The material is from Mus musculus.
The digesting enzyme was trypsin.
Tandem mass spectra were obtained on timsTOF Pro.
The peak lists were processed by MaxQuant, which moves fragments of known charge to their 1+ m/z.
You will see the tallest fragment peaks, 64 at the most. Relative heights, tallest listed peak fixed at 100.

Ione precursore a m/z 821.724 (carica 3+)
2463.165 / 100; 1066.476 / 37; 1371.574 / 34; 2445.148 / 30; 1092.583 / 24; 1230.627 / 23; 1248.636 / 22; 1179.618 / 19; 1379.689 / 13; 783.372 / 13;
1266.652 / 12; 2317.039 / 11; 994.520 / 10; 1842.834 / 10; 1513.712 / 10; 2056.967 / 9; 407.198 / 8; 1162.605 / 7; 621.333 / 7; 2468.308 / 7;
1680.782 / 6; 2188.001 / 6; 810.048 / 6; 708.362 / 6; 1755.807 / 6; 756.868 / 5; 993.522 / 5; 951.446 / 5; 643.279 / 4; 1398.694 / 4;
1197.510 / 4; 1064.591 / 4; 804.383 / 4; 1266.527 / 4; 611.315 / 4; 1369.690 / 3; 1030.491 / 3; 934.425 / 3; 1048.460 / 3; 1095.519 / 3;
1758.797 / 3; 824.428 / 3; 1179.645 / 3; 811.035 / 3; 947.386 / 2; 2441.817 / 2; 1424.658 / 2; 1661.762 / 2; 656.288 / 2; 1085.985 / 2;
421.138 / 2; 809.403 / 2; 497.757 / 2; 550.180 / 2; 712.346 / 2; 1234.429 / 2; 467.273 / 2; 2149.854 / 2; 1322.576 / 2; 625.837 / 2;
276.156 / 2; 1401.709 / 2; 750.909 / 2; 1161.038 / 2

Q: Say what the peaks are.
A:
2463.17: parent
1066.48: y(8)
1371.57: y(11)
1092.58: b(10)
1248.64: b(12)-H2O
1179.62: b(11)
1379.69: b(13)-H2O
783.37: b(7)
1266.65: b(12)
2317.04: b(20)
1842.83: b(17)
2056.97: b(18)
407.20: y(3)
1162.61: b(11)-NH3
621.33: y(4)
1680.78: y(14)
2188.00: b(19)
708.36: y(5)
1755.81: b(16)
756.87: b(14)²⁺
993.52: b(9)
951.45: y(7)
1197.51: y(9)
1064.59: a(10)
804.38: y(6)-H2O
1266.53: y(10)-H2O
934.43: y(7)-NH3
1048.46: y(8)-H2O
1085.99: b(19)-NH3²⁺
421.14: internal SSMD
712.35: b(6)
276.16: y(2)

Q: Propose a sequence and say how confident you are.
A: FAQEHVAPLVSSMDENSK(+86.04)MEK
Match probability: 0.90

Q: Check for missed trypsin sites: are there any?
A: No, none.

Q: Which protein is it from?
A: Short/branched chain specific acyl-CoA dehydrogenase, mitochondrial (Acadsb, Q9DBL1), residues 71 to 91.

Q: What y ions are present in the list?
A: y2, y3, y4, y5, y7, y8, y9, y11 and y14.